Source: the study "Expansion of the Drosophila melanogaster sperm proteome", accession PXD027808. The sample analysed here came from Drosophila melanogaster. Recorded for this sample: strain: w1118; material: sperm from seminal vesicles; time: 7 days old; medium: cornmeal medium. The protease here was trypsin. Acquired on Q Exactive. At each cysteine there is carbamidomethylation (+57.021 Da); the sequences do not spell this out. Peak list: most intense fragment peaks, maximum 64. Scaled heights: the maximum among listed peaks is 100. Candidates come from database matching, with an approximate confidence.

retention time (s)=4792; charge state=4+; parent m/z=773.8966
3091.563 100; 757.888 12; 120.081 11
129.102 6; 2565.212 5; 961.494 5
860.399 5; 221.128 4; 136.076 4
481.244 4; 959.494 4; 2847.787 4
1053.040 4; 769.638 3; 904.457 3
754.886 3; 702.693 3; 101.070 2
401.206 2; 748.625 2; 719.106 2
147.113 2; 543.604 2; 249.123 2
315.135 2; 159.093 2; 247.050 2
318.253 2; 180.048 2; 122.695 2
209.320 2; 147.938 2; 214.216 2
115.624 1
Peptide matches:
1. TFM[+15.9949]DHVLKPSIEAVTEFGLAEKEQTQK (confidence 90%)
Mods: oxidation on M3; Calculated monoisotopic mass: 3091.5536 Da; Explained intensity: 25%; Source protein: Male fertility factor kl3 (kl-3, A8Y5B7); Species: Drosophila melanogaster; Measured neutral mass: 3091.557 Da
Annotation: {"101.070": "imm Q", "120.081": "imm F", "129.102": "y(1)-H2O+", "147.113": "y(1)+", "221.128": "a(2)+", "249.123": "b(2)+", "481.244": "y(8)++", "754.886": "y(13)++", "769.638": "parent-NH3++++", "860.399": "b(7)+", "904.457": "y(16)++", "961.494": "y(8)+", "1053.040": "y(19)++"}